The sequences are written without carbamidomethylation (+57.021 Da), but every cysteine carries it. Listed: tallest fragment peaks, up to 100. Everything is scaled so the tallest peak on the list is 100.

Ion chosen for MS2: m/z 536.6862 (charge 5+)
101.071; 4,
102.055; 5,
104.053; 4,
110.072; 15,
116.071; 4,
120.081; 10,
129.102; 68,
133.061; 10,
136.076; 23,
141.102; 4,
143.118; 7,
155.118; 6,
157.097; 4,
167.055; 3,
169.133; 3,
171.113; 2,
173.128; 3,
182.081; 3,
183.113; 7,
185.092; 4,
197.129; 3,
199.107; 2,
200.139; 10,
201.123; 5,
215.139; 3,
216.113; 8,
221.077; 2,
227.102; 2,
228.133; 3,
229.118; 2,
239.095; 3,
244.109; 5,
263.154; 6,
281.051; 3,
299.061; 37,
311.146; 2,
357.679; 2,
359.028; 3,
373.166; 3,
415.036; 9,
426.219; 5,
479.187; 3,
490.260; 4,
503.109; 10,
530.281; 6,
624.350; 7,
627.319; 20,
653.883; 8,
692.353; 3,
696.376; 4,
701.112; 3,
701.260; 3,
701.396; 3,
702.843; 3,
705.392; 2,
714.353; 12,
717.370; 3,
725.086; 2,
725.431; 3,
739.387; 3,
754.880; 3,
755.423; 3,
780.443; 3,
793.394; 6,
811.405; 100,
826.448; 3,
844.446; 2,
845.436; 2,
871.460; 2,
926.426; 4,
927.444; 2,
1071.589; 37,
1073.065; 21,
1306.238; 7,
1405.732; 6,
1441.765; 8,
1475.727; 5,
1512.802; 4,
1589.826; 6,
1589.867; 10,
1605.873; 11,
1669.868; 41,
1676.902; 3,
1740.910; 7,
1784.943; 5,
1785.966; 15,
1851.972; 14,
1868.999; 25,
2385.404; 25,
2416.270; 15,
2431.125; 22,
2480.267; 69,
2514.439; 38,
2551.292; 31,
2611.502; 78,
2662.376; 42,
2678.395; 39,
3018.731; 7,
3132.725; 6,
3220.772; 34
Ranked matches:
1) KAPSGRM[+15.9949]SIVKNLQNLDPSHRISD (confidence 90%)
Molecular formula: C112H191N37O37S | Bond coverage: 9 of 23 | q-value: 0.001 | Protein match: Cholecystokinin (CCK, P06307) | Location: 71-94 | Neutral mass: 2678.395 Da
Marked peaks:
221.077: y2
490.260: y4
627.319: y5
714.353: y6
357.679: y6++
811.405: y7
926.426: y8
754.880: y13++
2480.267: y22
2551.292: y23
200.139: b2
1868.999: b17
793.394: y7-H2O
2416.270: y22-CH4SO
183.113: b2-NH3
755.423: b14-NH3++
1851.972: b17-NH3
101.071: immonium Q
104.053: immonium M
110.072: immonium H

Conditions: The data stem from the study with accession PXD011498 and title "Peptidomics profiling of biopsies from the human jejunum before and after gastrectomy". Sample organism: Homo sapiens. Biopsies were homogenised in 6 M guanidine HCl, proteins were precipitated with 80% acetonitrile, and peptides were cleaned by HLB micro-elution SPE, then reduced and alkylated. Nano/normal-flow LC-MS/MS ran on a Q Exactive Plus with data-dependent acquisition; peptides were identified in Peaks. The sample: material: jejunum biopsy tissue; extract: peptides, guanidine HCl homogenate, acetonitrile precipitation, HLB solid phase extraction, reduced and alkylated. The peptides under study were measured in the absence of a protease digestion step.